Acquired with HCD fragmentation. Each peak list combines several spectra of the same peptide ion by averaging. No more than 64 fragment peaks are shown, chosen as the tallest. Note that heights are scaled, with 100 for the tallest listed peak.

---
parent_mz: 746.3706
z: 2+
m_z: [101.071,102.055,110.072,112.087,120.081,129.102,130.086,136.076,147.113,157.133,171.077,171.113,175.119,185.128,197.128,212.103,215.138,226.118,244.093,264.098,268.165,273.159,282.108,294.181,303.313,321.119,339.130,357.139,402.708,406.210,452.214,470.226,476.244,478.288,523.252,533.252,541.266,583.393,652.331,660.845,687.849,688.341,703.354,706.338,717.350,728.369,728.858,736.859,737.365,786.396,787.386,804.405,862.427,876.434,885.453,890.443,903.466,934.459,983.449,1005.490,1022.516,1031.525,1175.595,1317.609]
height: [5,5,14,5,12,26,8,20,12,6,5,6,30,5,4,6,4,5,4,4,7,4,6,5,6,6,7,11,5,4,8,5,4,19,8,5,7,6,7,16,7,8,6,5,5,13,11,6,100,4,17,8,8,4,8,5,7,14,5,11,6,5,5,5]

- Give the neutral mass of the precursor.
  1490.727 Da; that is (m/z − 1.00728) times 2.

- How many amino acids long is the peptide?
  12 amino acid residues.

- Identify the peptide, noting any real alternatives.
  [+42.0106]-EQGIAFPNDFRR
Confidence: 99%
Next best: nothing close

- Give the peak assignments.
  101.071 is imm(Q), 102.055 is imm(E), 112.087 is imm(R-NH3), 120.081 is imm(F), 157.133 is internal-IA-CO, 171.113 is internal-GI, 175.119 is y1, 185.128 is internal-IA, 212.103 is internal-PN, 282.108 is b2-H2O, 339.130 is b3-H2O, 357.139 is b3, 402.708 is y6^2, 452.214 is b4-H2O, 470.226 is b4, 476.244 is y7^2, 478.288 is y3, 523.252 is b5-H2O, 533.252 is internal-NDFR, 541.266 is b5, 652.331 is y11-NH3^2, 660.845 is y11^2, 688.341 is b6, 737.365 is prec-H2O^2, 786.396 is y6-H2O, 787.386 is y6-NH3, 804.405 is y6, 934.459 is y7-NH3, 1005.490 is y8-NH3, 1022.516 is y8, 1175.595 is y10-NH3, 1317.609 is b11

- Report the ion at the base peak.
  The peak at m/z 737.365 is assigned to prec-H2O^2, which represents the whole peptide after loss of water.